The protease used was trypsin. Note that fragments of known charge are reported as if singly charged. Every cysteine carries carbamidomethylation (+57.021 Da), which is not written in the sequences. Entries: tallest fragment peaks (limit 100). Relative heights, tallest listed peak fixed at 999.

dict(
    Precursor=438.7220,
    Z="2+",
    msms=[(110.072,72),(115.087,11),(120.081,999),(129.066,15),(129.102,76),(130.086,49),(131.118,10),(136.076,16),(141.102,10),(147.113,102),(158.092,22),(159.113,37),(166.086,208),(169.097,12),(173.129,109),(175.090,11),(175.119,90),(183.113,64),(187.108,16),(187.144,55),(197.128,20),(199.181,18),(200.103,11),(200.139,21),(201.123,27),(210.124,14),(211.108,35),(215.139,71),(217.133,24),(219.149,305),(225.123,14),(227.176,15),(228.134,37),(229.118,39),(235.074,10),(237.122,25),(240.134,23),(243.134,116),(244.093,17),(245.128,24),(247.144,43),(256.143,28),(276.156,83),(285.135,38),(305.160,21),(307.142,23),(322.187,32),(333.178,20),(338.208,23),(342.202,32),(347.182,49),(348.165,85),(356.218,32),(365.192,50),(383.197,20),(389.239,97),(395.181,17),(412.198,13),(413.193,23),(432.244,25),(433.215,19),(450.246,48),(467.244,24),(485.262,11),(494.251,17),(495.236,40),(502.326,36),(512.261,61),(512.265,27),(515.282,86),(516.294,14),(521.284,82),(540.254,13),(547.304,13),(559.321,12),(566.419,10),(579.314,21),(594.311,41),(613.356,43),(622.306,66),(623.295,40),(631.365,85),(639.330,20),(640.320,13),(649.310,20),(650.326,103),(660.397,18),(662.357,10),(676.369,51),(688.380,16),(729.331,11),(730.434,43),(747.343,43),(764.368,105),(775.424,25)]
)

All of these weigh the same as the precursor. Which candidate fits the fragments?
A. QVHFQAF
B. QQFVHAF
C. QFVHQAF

It's A: QVHFQAF.

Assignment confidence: strong
Fragment matches:
166.086 → y1
237.122 → y2
649.310 → y5
228.134 → b2
365.192 → b3
512.261 → b4
640.320 → b5
210.124 → b2-H2O
211.108 → b2-NH3
347.182 → b3-H2O
348.165 → b3-NH3
494.251 → b4-H2O
495.236 → b4-NH3
622.306 → b5-H2O
623.295 → b5-NH3
200.139 → a2
413.193 → internal HFQ
110.072 → immonium H
120.081 → immonium F